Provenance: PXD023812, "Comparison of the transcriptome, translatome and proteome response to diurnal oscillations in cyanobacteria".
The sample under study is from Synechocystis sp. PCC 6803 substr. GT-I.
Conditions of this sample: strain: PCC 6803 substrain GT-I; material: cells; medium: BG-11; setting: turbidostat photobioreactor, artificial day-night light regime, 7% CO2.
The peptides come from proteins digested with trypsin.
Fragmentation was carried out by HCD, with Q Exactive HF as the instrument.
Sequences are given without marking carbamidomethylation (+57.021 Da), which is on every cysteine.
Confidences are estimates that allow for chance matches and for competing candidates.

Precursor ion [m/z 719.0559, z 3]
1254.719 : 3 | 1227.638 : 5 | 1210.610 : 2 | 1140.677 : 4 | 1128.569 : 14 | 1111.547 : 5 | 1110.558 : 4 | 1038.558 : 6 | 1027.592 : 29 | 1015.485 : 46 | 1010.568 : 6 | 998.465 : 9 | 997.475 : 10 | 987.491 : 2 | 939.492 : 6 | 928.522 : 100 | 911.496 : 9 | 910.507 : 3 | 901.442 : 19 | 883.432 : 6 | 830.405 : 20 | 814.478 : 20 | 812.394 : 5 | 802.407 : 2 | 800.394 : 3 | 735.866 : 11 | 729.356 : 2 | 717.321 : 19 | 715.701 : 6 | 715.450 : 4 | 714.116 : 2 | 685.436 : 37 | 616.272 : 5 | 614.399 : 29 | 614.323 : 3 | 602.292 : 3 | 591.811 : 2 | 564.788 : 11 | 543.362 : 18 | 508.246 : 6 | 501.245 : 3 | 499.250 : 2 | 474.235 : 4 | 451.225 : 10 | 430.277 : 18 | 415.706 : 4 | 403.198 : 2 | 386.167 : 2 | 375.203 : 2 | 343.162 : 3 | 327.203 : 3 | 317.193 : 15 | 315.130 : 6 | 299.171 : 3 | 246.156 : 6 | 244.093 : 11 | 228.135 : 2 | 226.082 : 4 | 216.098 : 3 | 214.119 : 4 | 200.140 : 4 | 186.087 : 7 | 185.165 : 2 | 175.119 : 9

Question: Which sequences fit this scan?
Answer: TPGFAGADLANLVNEAALLAAR, 90%; else PTGFAGADLANLVNEAALLAAR, 5%

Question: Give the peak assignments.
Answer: 175.119 (y1), 246.156 (y2), 317.193 (y3), 430.277 (y4), 543.362 (y5), 614.399 (y6), 685.436 (y7), 814.478 (y8), 928.522 (y9), 1027.592 (y10), 1140.677 (y11), 1254.719 (y12), 403.198 (b4), 474.235 (b5), 602.292 (b7), 717.321 (b8), 830.405 (b9), 901.442 (b10), 1015.485 (b11), 1128.569 (b12), 1227.638 (b13), 910.507 (y9-H2O), 911.496 (y9-NH3), 1010.568 (y10-NH3), 812.394 (b9-H2O), 883.432 (b10-H2O), 997.475 (b11-H2O), 998.465 (b11-NH3), 1110.558 (b12-H2O), 1111.547 (b12-NH3), 1210.610 (b13-NH3), 228.135 (a3), 375.203 (a4), 802.407 (a9), 987.491 (a11), 186.087 (internal AN), 214.119 (internal VN), 216.098 (internal NE-CO), 226.082 (internal NE-H2O), 244.093 (internal NE), 299.171 (internal LAN), 315.130 (internal NEA), 327.203 (internal NLV), 343.162 (internal VNE), 386.167 (internal NEAA), 501.245 (internal PGFAGA)

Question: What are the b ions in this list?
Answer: b4, b5, b7, b8, b9, b10, b11, b12 and b13.